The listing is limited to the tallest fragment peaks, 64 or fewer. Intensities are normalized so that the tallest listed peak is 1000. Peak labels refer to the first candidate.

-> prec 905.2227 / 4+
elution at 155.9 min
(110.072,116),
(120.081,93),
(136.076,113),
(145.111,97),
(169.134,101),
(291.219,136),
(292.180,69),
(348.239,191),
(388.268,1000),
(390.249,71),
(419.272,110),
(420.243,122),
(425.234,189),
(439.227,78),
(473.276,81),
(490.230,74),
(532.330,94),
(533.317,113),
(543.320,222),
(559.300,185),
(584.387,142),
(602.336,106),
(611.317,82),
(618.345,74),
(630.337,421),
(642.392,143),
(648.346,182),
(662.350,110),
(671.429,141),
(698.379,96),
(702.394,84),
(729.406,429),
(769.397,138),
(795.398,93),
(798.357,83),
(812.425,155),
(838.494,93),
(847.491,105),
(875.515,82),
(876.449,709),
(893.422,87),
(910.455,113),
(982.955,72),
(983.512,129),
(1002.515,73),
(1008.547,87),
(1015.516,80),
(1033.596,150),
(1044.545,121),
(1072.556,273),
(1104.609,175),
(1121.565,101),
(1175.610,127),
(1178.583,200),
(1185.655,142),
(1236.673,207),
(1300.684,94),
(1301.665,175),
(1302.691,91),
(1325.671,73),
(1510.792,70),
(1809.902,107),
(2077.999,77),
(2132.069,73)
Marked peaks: 110.072 = immonium H; 120.081 = immonium F; 136.076 = immonium Y; 291.219 = y1; 292.180 = b1; 348.239 = y2; 419.272 = y3; 420.243 = b3; 533.317 = b4; 630.337 = b5-H2O; 648.346 = b5; 847.491 = y7; 982.955 = b16^2+; 2077.999 = b17
Call: (+144.10)-FGALDFNYPAHDIETEIVAHETGVSVEIAGK(+144.10), 90%
Modifications: an iTRAQ 4-plex tag on the N-terminus and an iTRAQ 4-plex tag on K31; Molecular formula: C158[13C]6H249N39[15N]2O51; Theoretical neutral mass: 3616.8293 Da; Precursor error: +8.9 ppm; Explained intensity: 20%; Backbone bonds with an ion: 10 of 30; Observed mass: 3616.862 Da

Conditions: This sample is of Acidithiobacillus ferrooxidans ATCC 53993 origin. The sample: strain: ATCC 53993; material: cells; itraq mix: control (114), adapted to 100 mM CdSO4 (115), 60 min shock in 75 mM CdSO4 (116). Proteolytic enzyme: trypsin. Instrument = TripleTOF 5600.